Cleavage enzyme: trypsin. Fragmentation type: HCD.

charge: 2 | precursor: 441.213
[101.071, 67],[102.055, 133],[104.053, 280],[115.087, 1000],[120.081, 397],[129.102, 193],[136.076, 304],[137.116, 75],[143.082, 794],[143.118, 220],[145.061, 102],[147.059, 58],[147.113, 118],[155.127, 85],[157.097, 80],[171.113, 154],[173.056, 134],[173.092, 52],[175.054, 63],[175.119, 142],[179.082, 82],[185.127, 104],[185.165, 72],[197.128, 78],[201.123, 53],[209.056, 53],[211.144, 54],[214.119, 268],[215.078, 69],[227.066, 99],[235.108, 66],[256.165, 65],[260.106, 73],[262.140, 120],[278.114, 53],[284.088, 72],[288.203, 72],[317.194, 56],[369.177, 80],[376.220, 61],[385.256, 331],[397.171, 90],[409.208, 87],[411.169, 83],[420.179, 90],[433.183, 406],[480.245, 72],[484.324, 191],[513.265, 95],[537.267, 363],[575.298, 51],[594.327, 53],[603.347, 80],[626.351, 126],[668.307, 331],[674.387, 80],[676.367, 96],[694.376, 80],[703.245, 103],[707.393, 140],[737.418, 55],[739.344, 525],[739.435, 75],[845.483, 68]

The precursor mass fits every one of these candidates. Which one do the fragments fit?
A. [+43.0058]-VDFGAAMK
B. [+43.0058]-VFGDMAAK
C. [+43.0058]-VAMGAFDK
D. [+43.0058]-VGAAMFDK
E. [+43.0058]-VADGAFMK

Best fit: C

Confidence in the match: 99%
Fragment assignments:
104.053 → imm M
115.087 → a1
120.081 → imm F
129.102 → y1-H2O
143.082 → b1
147.113 → y1
214.119 → b2
260.106 → int. AMG
262.140 → y2
409.208 → y3
480.245 → y4
537.267 → y5
668.307 → y6
739.344 → y7